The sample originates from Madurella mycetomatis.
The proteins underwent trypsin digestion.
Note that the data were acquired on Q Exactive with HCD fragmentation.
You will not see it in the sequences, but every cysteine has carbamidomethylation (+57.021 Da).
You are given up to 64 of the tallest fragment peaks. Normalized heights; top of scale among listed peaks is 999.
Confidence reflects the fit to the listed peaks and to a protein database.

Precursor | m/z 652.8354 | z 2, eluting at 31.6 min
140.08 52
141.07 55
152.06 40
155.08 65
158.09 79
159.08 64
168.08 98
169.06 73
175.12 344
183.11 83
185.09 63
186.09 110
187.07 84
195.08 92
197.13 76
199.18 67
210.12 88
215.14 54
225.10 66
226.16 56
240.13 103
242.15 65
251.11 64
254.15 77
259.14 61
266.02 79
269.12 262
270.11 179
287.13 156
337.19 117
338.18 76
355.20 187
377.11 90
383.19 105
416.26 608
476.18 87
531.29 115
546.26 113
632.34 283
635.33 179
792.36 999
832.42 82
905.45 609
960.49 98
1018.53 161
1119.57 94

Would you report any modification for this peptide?
No modification to report.

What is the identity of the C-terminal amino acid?
Arginine, symbol R.

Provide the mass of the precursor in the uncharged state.
(m/z − 1.00728) × 2 = 1303.656 Da.

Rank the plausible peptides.
- QGTLICTDVAAR | 99%

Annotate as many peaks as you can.
792.36 [y7], 905.45 [y8], 416.26 [y4], 175.12 [y1], 632.34 [y6], 269.12 [b3-H2O], 270.11 [b3-NH3], 1018.53 [y9], 287.13 [b3], 531.29 [y5], 186.09 [b2], 383.19 [b4-NH3], 168.08 [b2-H2O], 1119.57 [y10], 377.11 [int CTD], 476.18 [int CTDV], 158.09 [a2], 197.13 [int TL-H2O], 169.06 [b2-NH3], 242.15 [int VAA], 159.08 [int GT], 259.14 [a3], 141.07 [int GT-H2O], 215.14 [int TL]

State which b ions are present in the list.
b2 and b3.

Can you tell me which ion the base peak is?
m/z 792.36 is assigned as y7, that is, the last 7 residues (CTDVAAR), charge 1+.